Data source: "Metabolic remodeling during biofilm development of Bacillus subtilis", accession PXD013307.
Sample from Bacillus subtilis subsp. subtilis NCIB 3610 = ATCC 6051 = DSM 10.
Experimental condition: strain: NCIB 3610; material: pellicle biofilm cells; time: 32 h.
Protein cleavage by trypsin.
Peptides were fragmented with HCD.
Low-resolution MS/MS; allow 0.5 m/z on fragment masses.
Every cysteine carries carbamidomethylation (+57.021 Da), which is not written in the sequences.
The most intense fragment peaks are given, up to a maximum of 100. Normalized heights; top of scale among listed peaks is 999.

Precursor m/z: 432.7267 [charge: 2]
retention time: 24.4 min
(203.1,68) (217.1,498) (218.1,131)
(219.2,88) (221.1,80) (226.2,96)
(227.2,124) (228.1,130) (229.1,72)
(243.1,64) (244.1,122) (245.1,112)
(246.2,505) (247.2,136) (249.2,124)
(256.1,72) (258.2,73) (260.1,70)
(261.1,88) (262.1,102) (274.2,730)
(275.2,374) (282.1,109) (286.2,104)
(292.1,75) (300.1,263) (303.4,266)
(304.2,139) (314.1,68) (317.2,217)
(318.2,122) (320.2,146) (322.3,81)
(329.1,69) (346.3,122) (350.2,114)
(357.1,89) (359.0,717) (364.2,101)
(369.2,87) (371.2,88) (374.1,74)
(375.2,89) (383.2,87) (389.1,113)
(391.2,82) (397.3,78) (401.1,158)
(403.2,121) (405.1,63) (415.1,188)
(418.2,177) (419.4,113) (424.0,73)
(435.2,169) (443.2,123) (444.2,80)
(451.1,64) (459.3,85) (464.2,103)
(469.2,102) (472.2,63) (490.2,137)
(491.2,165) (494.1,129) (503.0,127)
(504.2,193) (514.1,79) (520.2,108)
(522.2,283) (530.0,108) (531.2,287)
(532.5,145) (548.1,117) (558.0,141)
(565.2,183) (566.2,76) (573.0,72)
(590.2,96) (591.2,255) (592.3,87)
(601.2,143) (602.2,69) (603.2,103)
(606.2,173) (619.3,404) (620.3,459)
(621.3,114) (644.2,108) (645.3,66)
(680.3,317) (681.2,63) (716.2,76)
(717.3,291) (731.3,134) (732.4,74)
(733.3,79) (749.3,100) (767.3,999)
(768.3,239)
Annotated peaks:
- 246.2: y2 +VK
- 317.2: y3 +A
- 464.2: y4 +F
- 680.3: y6 +DT
- 767.3: y7 +S
- 300.1: b3 +PSD
- 401.1: b4 +T
- 548.1: b5 +F
- 619.3: b6 +A
- 228.1: y2-18
- 282.1: b3-18
- 383.2: b4-18
- 601.2: b6-18
- 602.2: b6-18 isotope
- 681.2: y6 isotope
- 768.3: y7 isotope
Best match: PSDTFAVK [99%]
Molecular formula: C39H61N9O13
Calculated monoisotopic mass: 863.4389 Da
Bond coverage: 6 of 7
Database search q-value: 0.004
Protein: Sporulation protein YdcC (ydcC, P96619)
Position in protein: 225-232
Precursor neutral mass: 863.439 Da